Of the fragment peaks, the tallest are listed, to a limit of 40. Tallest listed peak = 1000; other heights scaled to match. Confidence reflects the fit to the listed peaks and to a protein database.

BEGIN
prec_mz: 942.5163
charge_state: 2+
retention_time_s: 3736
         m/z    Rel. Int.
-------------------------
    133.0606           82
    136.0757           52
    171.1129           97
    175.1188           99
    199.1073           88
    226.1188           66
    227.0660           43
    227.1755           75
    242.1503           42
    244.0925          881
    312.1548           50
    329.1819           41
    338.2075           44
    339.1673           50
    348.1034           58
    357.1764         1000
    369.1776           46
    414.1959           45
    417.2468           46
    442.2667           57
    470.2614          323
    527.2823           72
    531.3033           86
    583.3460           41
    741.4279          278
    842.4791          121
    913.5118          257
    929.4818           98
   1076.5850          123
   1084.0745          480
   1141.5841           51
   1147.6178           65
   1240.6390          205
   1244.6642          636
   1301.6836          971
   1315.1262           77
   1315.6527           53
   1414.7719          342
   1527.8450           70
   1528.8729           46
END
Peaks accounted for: 175.12: y1, 417.25: y3, 741.43: y6, 842.48: y7, 913.51: y8, 1076.59: y9, 1147.62: y10, 1244.66: y11, 1301.68: y12, 1414.77: y13, 1527.85: y14, 244.09: b2, 357.18: b3, 470.26: b4, 583.35: b5, 227.07: b2-NH3, 339.17: b3-H2O, 329.18: a3, 442.27: a4, 171.11: internal LG, 199.11: internal TP, 226.12: internal PQ, 227.18: internal LL, 242.15: internal QL, 136.08: immonium Y
Candidate: DQLLLGPAYATPQVLER
Estimated confidence: 99%
PTMs: none
Formula: C85H138N22O26
Precursor error: +1.5 ppm
Bonds covered: 12 of 16
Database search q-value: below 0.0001
Protein: acetyl-CoA C-acyltransferase (LOC103511957, A0A1S3D5P3)
Protein positions: 343-359
Precursor neutral mass: 1883.018 Da

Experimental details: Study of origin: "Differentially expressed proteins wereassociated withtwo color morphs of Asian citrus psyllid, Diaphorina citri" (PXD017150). Sample source (organism): Diaphorina citri. Protein cleavage by trypsin. The instrument used was Q Exactive.